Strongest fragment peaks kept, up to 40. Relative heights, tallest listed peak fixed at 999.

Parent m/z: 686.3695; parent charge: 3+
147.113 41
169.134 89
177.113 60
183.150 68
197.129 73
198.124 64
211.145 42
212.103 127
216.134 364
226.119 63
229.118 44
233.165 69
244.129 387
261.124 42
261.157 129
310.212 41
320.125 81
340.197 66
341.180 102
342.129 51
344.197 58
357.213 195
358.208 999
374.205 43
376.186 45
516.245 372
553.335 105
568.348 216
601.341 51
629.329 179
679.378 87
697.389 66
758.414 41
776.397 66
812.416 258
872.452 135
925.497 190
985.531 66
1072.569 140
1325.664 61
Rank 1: (cam)-SVLPVFGDLFLDEPIPNK, medium
Precursor neutral mass: 2056.087 Da
Fragment assignments: 147.113: y1, 261.157: y2, 358.208: y3, 568.348: y5, 697.389: y6, 812.416: y7, 925.497: y8, 1072.569: y9, 244.129: b2, 357.213: b3, 553.335: b5, 872.452: b8, 985.531: b9, 340.197: y3-H2O, 341.180: y3-NH3, 679.378: y6-H2O, 226.119: b2-H2O, 216.134: a2, 169.134: internal PV-CO, 183.150: internal LP-CO, 197.129: internal PV, 211.145: internal LP, 212.103: internal PN, 229.118: internal DL, 310.212: internal VLP, 320.125: internal FGD, 342.129: internal DEP, 344.197: internal PVF, 376.186: internal DLF, 516.245: internal PVFGD, 629.329: internal PVFGDL

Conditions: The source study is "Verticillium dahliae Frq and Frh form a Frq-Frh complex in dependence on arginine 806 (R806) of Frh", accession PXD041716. In terms of species, the sample is from Verticillium dahliae JR2. Sample details: strain: JR2; material: mycelium; medium: simulated xylem medium; time: 2 days; extract: GFP pull-down eluate. Digestion was done with trypsin. Instrument for these spectra: Q Exactive HF. Fragments with a clear isotope pattern were recalculated as singly charged ions.